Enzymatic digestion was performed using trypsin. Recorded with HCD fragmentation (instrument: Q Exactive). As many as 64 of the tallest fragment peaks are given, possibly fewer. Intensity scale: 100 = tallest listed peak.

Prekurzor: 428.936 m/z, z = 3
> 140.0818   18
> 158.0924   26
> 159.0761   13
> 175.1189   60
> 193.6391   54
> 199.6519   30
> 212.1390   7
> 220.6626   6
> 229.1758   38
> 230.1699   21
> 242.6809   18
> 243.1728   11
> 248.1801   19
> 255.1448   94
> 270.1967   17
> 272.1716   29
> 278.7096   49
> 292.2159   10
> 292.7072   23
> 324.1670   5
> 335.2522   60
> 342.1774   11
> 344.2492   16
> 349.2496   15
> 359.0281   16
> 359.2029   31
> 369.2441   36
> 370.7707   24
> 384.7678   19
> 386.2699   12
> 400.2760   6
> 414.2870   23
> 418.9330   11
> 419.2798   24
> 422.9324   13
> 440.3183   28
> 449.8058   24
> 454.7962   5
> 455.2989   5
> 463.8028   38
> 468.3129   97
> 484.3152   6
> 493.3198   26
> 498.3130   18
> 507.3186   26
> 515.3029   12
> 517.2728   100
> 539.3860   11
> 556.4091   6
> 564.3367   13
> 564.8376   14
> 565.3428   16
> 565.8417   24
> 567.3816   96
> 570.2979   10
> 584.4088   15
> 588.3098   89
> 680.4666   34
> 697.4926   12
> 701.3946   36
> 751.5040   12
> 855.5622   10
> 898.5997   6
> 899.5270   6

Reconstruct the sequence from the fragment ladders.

The precursor's neutral mass is 1283.786 Da, given m/z 428.936 and charge 3+.

The y ladder begins at 19.018 (water plus a proton) and is read from the C-terminus:
y1 175.1189: +156.1011 = R
y2 272.1716: +97.0527 = P
y3 359.2029: +87.0313 = S
y5 517.2728: +158.0699 = a gap that fits A + S, or G + T (order open)
y6 588.3098: +71.0370 = A
y7 701.3946: +113.0848 = L/I
y9 899.5270: +198.1324 = a gap consistent with V + V
Step from the final y ion to the whole peptide (MH+): 385.27 = R with the terminal +229.16

b ions in order from the N-terminus, measured from a proton (1.007):
b1 386.2699: +385.2626 = R with the terminal +229.16
b3 584.4088: +198.1389 = a gap consistent with V + V
b4 697.4926: +113.0838 = L/I
b6 855.5622: +158.0696 = a gap that fits A + S, or G + T (order open)

From b 855.5622, y 517.2728 and the neutral mass: 87.03 = S
From b 855.5622, y 359.2029 and the neutral mass: 71.04 = A

Combined: [+229.1629]-R[gap 198.1389]LASASPR. These steps give only the mass of each gap. L stands for leucine or isoleucine, which have the same mass.

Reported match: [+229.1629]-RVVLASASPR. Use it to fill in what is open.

Gap 198.1389 -> VV (198.137)
Calculated mass 1283.788 Da; observed 1283.786 Da.

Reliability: high
Peak annotations: 517.2728 [y5+], 468.3129 [b2-NH3+], 567.3816 [b3-NH3+], 255.1448 [y2-NH3+], 588.3098 [y6+], 175.1189 [y1+], 193.6391 [b1++], 463.8028 [b7++], 701.3946 [y7+], 680.4666 [b4-NH3+], 359.2029 [y3+], 272.1716 [y2+], 158.0924 [y1-NH3+], 507.3186 [b8++], 419.2798 [b6-H2O++], 292.7072 [b3++], 230.1699 [whole tag], 384.7678 [b5++], 498.3130 [b8-H2O++], 584.4088 [b3+], 349.2496 [b4++], 159.0761 [int AS], 422.9324 [prec-H2O+++], 751.5040 [b5-NH3+], 697.4926 [b4+], 386.2699 [b1+], 342.1774 [y3-NH3+], 243.1728 [b2++], 855.5622 [b6+], 570.2979 [y6-H2O+], 899.5270 [y9+], 556.4091 [a3+], 455.2989 [b7-H2O++ isotope], 454.7962 [b7-H2O++]